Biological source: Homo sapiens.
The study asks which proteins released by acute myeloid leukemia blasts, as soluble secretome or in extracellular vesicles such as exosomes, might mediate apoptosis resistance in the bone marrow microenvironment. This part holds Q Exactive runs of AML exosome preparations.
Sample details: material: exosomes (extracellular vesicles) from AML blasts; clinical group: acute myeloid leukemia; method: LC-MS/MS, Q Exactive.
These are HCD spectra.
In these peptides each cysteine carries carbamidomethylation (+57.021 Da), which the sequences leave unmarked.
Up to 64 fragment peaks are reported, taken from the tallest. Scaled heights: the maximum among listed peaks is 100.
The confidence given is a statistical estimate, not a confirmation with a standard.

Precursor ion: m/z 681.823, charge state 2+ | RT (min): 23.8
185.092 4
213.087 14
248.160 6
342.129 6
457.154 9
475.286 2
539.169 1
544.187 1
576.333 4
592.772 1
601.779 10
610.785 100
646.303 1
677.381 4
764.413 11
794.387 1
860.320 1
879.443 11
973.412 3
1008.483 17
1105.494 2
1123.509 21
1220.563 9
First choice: AAPDEDSTTNITK
Probability: 99%
Intensity explained: 97% | Bond coverage: 10 of 12 | Protein match: Telomeric repeat-binding factor 2 (TERF2, Q15554) | Residues the ladder does not order: N10-I11, T12-K13
Matched peaks:
y(11)^2	610.785
y(10)	1123.509
y(9)	1008.483
PD internal	213.087
y(8)	879.443
y(7)	764.413
y(11)-H2O^2	601.779
y(11)	1220.563
PDED internal	457.154
y(2)	248.160
PDE internal	342.129
PD-CO internal	185.092
y(6)	677.381
y(5)	576.333
y(10)-H2O	1105.494
y(4)	475.286
y(12)^2	646.303
PDEDS internal	544.187